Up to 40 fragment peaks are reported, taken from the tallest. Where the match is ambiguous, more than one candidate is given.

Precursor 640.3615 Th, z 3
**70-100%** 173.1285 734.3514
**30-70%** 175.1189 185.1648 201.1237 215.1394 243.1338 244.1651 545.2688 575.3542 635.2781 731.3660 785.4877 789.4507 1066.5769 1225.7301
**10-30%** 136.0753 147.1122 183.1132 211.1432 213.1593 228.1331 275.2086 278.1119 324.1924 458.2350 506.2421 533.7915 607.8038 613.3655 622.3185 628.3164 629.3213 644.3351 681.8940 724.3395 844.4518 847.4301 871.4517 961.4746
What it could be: unidentified
Neutral mass: 1918.063 Da

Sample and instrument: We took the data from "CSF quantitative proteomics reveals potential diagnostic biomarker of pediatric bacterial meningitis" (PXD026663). Origin (species): Homo sapiens. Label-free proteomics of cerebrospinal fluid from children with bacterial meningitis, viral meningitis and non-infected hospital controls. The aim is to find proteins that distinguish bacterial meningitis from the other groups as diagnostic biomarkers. Experimental condition: material: cerebrospinal fluid. Enzyme: trypsin. Instrument used: Q Exactive. The software merged each recognised isotope cluster into one peak at charge 1.